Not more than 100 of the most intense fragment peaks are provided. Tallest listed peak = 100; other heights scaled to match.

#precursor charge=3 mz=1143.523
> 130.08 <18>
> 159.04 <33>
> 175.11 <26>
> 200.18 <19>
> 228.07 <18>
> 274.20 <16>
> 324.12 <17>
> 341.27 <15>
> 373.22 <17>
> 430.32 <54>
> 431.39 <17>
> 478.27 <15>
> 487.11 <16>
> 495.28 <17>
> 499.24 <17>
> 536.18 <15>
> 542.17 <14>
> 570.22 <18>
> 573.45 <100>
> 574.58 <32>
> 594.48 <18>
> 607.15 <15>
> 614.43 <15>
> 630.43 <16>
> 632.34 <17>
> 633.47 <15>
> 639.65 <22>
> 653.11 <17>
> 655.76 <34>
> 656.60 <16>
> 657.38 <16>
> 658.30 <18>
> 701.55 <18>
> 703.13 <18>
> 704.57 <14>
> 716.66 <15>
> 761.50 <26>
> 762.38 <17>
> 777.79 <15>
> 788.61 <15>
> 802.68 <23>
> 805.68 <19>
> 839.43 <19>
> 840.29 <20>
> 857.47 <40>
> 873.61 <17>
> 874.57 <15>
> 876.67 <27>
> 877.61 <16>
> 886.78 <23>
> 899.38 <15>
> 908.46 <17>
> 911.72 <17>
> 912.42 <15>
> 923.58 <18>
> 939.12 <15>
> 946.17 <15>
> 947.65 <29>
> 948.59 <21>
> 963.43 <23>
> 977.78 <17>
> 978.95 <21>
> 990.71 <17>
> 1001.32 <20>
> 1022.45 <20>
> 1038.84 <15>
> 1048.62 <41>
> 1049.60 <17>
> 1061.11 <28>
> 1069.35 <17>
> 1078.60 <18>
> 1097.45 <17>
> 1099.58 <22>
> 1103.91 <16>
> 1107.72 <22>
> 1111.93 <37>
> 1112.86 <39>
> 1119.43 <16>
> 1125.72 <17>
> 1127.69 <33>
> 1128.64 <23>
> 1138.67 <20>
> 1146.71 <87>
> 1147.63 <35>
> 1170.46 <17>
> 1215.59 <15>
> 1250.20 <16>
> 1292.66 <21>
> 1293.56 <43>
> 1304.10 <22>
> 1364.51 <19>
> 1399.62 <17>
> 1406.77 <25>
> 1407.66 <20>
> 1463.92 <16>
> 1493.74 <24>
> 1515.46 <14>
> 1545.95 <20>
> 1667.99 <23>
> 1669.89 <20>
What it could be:
* QVIASDSSSPFASAGGLWSSSGGFPGDDESDGVVR	98%
Modified residues: none
Elemental formula: C146H218N40O56
Calculated mass: 3427.5440 Da
Intensity explained: 38%
Cleavages seen: 18 of 34
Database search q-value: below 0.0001
From protein: LITAF domain-containing protein (TGME49_246220, S8EV43)
Protein positions: 408-442
Protein's organism: Toxoplasma gondii
Measured neutral mass: 3427.547 Da
Residues the ladder does not order: Q1-V2, A4-S5, S8-W18, G26-D27, S30-D31
Marked peaks:
159.04  imm. W
175.11  y1
200.18  a2
228.07  b2
274.20  y2
341.27  b3
373.22  y3
430.32  y4
431.39  y4 13C
499.24  b5
573.45  y11++
614.43  b6
632.34  y6
701.55  b7
761.50  y7
788.61  b17++ or b8
857.47  b9-H2O
876.67  y8
877.61  y8 13C
1048.62  y10
1049.60  y10 13C
1069.35  b23++
1127.69  y11-H2O
1128.64  y11-H2O 13C
1146.71  y24-H2O++
1292.66  y12
1406.77  y14
1407.66  y14 13C
1493.74  y15
1667.99  y17

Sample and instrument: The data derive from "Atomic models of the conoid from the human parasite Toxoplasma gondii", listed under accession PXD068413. Sample from Toxoplasma gondii. Peptides were generated by digestion with trypsin. Data were collected on Orbitrap Eclipse. Fragments were measured at unit resolution, so match them within 0.5 m/z.